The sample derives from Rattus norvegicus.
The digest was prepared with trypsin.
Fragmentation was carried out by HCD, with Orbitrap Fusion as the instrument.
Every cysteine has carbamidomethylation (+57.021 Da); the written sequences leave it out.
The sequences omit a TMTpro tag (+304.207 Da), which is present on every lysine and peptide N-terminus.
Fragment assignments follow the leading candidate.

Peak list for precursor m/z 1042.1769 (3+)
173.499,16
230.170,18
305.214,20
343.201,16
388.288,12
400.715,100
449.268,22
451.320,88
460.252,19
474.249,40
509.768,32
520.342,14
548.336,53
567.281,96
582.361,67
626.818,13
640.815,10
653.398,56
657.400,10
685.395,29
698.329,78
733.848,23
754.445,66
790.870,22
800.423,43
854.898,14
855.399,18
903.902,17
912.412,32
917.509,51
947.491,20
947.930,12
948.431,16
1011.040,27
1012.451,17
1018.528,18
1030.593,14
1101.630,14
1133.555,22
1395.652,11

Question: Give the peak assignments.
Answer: {"cleaved tag": 305.214, "b4++": 343.201, "b5++": 400.715, "b2": 449.268, "y1": 451.320, "b6++": 474.249, "b7++": 509.768, "a3": 520.342, "b3": 548.336, "b8++": 567.281, "y2": 582.361, "b9++": 640.815, "y3": 653.398, "a4": 657.400, "b4": 685.395, "b10++": 698.329, "b11++": 733.848, "y4": 754.445, "b12++": 790.870, "b5": 800.423, "b13++": 854.898, "b13++ isotope": 855.399, "b14-NH3++": 903.902, "b14++": 912.412, "y5": 917.509, "b6": 947.491, "b15++": 947.930, "b15++ isotope": 948.431, "b16++": 1012.451, "b7": 1018.528, "y6": 1030.593, "y7": 1101.630, "b8": 1133.555, "b10": 1395.652}

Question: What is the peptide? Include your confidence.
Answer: GSVHDFADFDANQDAEALYTAMK
Match probability: 0.99
Other candidates: none in contention

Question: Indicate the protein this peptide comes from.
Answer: Annexin A6 (Anxa6, P48037), residues 12 to 34; number of other genes with the same peptide: 1.

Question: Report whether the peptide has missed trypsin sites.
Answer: Missed sites: 0.

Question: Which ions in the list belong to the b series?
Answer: b2, b3, b4, b5, b6, b7, b8, b9, b10, b11, b12, b13, b14, b15 and b16.

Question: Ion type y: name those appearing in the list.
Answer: y1, y2, y3, y4, y5, y6 and y7.